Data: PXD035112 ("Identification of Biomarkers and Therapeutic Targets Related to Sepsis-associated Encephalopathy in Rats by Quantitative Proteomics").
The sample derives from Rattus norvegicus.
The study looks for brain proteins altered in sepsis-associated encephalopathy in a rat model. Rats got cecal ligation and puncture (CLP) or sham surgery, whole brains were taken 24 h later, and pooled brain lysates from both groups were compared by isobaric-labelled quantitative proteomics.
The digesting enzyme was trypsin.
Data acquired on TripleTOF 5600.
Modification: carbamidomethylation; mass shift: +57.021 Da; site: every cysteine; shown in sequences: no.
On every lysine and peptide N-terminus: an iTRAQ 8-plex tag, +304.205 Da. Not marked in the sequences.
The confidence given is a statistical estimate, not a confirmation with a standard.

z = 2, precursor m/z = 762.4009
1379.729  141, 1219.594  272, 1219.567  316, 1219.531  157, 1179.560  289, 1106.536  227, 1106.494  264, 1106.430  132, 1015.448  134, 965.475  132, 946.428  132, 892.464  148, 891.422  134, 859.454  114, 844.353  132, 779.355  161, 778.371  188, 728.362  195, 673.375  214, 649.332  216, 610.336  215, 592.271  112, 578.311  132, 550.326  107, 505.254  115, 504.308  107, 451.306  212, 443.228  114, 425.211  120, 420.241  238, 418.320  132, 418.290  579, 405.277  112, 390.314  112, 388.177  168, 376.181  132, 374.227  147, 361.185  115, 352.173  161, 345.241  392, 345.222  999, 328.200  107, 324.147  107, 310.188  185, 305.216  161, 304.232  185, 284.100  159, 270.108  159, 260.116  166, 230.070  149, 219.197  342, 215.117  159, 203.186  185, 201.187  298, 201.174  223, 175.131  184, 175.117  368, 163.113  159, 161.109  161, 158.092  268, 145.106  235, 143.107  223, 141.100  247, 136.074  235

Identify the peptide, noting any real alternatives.
#1 ICSWNVDGLR (firm)

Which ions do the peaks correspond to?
{"158.092": "y1-NH3", "175.117": "y1", "328.200": "y3-NH3", "345.222": "y3", "418.290": "b1", "443.228": "y4-NH3", "550.326": "a2", "673.375": "y6", "859.454": "y7", "965.475": "b5", "1106.494": "y9", "1179.560": "b7", "1219.567": "b8-NH3"}

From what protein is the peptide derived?
DNA repair nuclease/redox regulator APEX1 (Apex1, P43138), residues 63 to 72.

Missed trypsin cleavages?
None were missed.

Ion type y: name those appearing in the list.
y1, y3, y6, y7 and y9.

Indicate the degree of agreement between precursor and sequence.
Calculated m/z 762.4007 implies an error of +0.2 ppm.